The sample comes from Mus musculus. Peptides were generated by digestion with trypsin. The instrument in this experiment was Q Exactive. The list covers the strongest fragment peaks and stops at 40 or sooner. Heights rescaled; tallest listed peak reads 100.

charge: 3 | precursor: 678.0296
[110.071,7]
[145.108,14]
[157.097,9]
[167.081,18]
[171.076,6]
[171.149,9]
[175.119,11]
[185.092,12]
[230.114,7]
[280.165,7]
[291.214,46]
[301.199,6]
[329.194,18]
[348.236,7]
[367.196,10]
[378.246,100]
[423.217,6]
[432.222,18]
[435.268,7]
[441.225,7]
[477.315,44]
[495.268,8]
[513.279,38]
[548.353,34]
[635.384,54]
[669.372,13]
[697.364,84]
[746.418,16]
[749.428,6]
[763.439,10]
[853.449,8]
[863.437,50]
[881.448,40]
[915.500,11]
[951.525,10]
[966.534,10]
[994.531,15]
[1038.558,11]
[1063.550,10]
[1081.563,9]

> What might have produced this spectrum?
[iTRAQ4plex]-PSPSPSPSLSSTQSAVSK[iTRAQ4plex]
Match confidence: 99%

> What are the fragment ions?
- 378.246: y2
- 697.364: b6
- 635.384: y5
- 863.437: b8-H2O
- 291.214: y1
- 477.315: y3
- 881.448: b8
- 513.279: b4
- 548.353: y4
- 329.194: b2
- 167.081: int. SP-H2O
- 746.418: y6-NH3
- 994.531: b9
- 145.108: whole tag
- 669.372: a6
- 185.092: int. SP
- 1038.558: y9
- 1063.550: b10-H2O
- 951.525: y8
- 763.439: y6
- 966.534: a9
- 157.097: int. SP-CO
- 1081.563: b10
- 495.268: b4-H2O
- 853.449: a8
- 230.114: int. TQ
- 301.199: a2

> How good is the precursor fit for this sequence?
Computed m/z 678.0315, giving -2.9 ppm error.

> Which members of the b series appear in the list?
b2, b4, b6, b8, b9 and b10.